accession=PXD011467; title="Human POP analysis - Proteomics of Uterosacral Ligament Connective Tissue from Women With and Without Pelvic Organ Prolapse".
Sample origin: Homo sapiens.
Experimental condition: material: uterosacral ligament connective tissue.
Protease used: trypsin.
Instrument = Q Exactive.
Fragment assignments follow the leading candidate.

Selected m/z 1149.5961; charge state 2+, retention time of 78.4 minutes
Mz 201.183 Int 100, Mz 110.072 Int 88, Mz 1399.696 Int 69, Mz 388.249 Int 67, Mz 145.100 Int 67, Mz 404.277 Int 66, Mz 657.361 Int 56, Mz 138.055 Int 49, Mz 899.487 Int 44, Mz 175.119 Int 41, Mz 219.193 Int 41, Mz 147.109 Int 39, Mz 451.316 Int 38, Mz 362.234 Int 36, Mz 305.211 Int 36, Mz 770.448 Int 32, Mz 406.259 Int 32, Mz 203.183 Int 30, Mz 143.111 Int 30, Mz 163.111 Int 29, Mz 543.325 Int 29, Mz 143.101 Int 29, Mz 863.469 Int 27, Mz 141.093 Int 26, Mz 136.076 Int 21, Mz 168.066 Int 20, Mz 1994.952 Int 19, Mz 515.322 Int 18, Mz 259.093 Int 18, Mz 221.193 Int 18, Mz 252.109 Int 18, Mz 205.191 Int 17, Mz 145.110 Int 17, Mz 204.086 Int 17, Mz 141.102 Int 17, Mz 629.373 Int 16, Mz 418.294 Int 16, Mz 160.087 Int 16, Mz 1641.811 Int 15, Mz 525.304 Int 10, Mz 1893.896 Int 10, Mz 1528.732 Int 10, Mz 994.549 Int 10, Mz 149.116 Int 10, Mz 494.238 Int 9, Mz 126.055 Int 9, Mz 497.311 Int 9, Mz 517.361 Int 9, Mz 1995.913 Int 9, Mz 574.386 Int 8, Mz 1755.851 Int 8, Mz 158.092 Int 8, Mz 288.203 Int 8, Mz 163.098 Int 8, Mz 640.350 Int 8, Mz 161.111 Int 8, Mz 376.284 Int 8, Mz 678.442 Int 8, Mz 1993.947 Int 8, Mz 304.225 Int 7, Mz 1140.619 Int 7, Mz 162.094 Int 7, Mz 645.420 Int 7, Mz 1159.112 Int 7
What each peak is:
175.119 → y1 +R
288.203 → y2 +L
629.373 → y5 +INN
863.469 → y7 +SF
1399.696 → y11
1528.732 → y12 +E
1641.811 → y13 +L
1755.851 → y14 +N
406.259 → b1 +[iTRAQ8plex]-T
543.325 → b2 +H
657.361 → b3 +N
770.448 → b4 +L
899.487 → b5 +E
158.092 → y1-NH3
525.304 → b2-H2O
1993.947 → b14-NH3
515.322 → a2
494.238 → HNLE internal
110.072 → imm H
136.076 → imm Y
305.211 → whole tag
Candidate sequences:
- [iTRAQ8plex]-THNLEPYFESFINNLR (confidence 0.99)
Formula: C98[13C]7H156N27[15N]O30
Mass error: +1.3 ppm
Explained intensity: 37%
Backbone bonds with an ion: 9 of 15
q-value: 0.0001
Species: Homo sapiens
Precursor neutral mass: 2297.178 Da
Order not fixed by the main ion series: P6-E9, S10-F11, I12-N14